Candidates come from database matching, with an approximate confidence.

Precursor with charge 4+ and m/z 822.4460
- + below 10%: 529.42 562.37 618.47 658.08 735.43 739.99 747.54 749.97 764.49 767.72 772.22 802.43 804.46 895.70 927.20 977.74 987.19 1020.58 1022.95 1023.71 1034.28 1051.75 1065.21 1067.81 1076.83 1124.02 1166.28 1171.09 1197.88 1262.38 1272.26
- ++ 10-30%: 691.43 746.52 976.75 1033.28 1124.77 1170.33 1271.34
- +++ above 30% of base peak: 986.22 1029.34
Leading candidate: (+304.21)-LSIQPLTQEEFDFVLSLEEK(+304.21)EPS [highly likely]
Modified residues: a TMTpro tag on the N-terminus and a TMTpro tag on K20; Bonds covered: 9 of 22; Protein match: Thymocyte nuclear protein 1 (THYN1, Q9P016); Location: 203-225; Neutral mass: 3285.755 Da; Order not shown by the fragments: L1-I3, P5-L6, T7-Q8, E9-F13, S16-E18, K20-S23
Peak identities: {"y4+": 764.49, "y15++": 1051.75, "y17++": 1166.28, "y19++": 1271.34, "b3+": 618.47, "b4+": 746.52, "b13++": 927.20, "b14++": 976.75, "b15++": 1033.28, "b18++": 1197.88, "b17-H2O++": 1124.02, "b4+ M+1": 747.54}

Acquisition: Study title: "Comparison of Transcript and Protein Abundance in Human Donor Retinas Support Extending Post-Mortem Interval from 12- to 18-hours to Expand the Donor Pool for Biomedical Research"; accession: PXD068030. The sample was sourced from Homo sapiens. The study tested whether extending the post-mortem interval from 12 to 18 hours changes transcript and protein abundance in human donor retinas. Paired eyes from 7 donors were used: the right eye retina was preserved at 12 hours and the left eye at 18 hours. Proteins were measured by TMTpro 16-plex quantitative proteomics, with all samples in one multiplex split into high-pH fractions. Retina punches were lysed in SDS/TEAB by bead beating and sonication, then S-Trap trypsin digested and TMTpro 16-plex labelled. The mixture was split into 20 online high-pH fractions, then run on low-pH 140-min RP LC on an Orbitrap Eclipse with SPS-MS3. Experimental condition: material: retina (macular punch inferior to fovea); mixed in multiplex: post-mortem interval 12 h and 18 h, 7 donors; fraction: high pH fraction 27% acetonitrile. The proteins had been digested by trypsin. How were the spectra acquired? On Orbitrap Eclipse, using CID. MS2 resolution: low (0.5 m/z tolerance).